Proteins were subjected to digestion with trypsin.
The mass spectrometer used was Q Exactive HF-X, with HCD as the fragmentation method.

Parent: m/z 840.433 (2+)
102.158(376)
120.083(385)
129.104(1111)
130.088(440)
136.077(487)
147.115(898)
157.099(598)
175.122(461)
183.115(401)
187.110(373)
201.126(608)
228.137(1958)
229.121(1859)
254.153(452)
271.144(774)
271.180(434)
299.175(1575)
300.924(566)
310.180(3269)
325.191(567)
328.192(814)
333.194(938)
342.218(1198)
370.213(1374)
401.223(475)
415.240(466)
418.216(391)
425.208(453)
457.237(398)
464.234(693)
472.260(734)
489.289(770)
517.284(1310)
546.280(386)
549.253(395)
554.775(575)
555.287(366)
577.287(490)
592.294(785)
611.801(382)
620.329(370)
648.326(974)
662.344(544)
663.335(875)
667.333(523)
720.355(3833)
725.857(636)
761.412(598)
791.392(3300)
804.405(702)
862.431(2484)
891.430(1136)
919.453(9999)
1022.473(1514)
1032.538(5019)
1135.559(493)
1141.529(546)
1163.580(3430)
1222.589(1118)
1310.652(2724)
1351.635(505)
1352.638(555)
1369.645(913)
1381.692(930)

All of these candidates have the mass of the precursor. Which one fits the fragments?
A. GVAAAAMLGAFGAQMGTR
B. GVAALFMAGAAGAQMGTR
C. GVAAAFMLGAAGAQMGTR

Answer: C

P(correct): 0.99
Peak identities: 120.08 [Imm-F], 129.10 [a2], 157.10 [b2], 175.12 [y1], 228.14 [b3], 271.14 [int AAGA], 271.18 [a4], 299.18 [b4], 333.19 [y3], 342.22 [a5], 370.21 [b5], 464.23 [y4], 489.29 [a6], 517.28 [b6], 592.29 [y5], 620.33 [a7], 648.33 [b7], 663.34 [y6], 720.36 [y7], 761.41 [b8], 791.39 [y8], 862.43 [y9], 919.45 [y10], 1032.54 [y11], 1163.58 [y12], 1310.65 [y13], 1381.69 [y14]